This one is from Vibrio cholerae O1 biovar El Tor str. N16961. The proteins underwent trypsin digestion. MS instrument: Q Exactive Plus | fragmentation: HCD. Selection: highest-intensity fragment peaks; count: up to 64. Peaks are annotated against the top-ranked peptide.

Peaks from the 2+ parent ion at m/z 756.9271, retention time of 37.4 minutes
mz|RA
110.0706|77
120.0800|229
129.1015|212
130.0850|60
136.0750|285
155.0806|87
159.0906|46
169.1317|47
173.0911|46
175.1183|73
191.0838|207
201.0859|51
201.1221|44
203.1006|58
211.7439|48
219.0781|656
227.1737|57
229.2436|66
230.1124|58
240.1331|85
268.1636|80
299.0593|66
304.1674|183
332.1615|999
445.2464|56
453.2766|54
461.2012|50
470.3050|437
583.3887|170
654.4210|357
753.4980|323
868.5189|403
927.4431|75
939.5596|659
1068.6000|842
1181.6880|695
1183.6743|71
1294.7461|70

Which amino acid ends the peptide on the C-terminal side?
Arginine, written R.

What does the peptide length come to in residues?
Its length is 14 residues.

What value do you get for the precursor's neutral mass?
A neutral mass of 1511.840 Da follows from (m/z − 1.00728) × 2.

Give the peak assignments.
y1 +R at 175.1183, y4 +PVV at 470.3050, y5 +L at 583.3887, y6 +A at 654.4210, y7 +V at 753.4980, y8 +D at 868.5189, y9 +A at 939.5596, y10 +E at 1068.6000, y11 +L at 1181.6880, b2 +M[Oxidation]A at 219.0781, b3 +L at 332.1615, b4 +L at 445.2464, y4-NH3 at 453.2766, b2-CH4SO at 155.0806, b3-CH4SO at 268.1636, a2 at 191.0838, a3 at 304.1674, internal EA-CO at 173.0911, internal EA at 201.0859, internal LL at 227.1737

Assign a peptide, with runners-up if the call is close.
M[Oxidation]ALLEADVALPVVR (very high, 99%)

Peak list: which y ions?
y1, y4, y5, y6, y7, y8, y9, y10 and y11.

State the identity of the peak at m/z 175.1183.
The ion y1 gives the peak at m/z 175.1183; it corresponds to the last residue (R), charge 1+.

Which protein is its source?
Signal recognition particle protein (ffh, Q9KUG1), residues 36 to 49.